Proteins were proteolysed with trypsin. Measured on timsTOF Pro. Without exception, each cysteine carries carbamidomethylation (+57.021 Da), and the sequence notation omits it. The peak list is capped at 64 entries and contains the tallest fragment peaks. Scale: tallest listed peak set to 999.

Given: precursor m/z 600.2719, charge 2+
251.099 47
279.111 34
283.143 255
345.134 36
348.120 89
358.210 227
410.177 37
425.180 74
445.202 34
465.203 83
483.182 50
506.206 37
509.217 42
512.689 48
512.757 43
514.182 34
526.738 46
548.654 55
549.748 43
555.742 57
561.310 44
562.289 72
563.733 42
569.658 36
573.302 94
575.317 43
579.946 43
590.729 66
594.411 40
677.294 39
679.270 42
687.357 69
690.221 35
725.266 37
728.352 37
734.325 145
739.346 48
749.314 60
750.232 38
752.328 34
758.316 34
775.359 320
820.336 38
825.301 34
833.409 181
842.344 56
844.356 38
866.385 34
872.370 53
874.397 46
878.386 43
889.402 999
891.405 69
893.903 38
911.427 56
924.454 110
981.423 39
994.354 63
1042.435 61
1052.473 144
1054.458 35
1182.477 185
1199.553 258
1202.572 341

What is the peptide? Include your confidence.
* FYNSDNTPNK, probability 99%

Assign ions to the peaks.
* 889.402 = y8
* 775.359 = y7
* 283.143 = a2
* 358.210 = y3
* 1052.473 = y9
* 573.302 = y5
* 425.180 = b3
* 842.344 = b7
* 872.370 = y8-NH3
* 526.738 = y9 2+
* 445.202 = y8 2+
* 825.301 = b7-NH3

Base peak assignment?
m/z 889.402 corresponds to y8, i.e. the last 8 residues (NSDNTPNK), charge 1+.